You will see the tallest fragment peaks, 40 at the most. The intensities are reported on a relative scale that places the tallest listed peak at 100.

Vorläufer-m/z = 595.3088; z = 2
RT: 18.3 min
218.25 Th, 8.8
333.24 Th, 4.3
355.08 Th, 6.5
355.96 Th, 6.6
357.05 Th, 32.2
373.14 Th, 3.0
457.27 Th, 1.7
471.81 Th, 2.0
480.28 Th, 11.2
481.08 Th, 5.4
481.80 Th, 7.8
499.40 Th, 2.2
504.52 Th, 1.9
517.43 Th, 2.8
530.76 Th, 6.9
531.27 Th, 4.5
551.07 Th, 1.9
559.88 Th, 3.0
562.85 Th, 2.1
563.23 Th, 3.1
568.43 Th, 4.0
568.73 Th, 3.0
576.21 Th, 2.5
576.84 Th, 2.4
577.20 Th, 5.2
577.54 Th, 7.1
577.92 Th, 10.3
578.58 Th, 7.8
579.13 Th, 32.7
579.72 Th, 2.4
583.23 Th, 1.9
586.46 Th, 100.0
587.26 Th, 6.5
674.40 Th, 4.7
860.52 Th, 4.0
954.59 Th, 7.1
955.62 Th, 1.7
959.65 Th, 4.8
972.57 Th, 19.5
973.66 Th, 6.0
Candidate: ETVGENKVDAK 0.99
Molecular formula: C49H84N14O20
Explained intensity: 48%
Cleavages seen: 5 of 10
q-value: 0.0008
Observed mass: 1188.603 Da
Residues whose order the peaks leave open: E1-T2, G4-E5, N6-V8, A10-K11
Annotation: 218.25 y_2+, 333.24 y_3+, 674.40 y_6+, 860.52 y_8+, 959.65 y_9+, 480.28 y_9++, 972.57 b_9+, 954.59 b_9-H2O+, 586.46 p-H2O++, 973.66 b_9+ iso1

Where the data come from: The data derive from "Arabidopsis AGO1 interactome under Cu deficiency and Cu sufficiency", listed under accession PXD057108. The sample comes from Arabidopsis thaliana. Sample details: strain: Col-0; material: seedlings; time: 12 days growth; extract: Strep-Tactin affinity purification of TST-AGO1 complexes. Cleaved with trypsin. Spectra were acquired by CID fragmentation; the instrument was Orbitrap Fusion. MS2 resolution: low (0.5 m/z tolerance).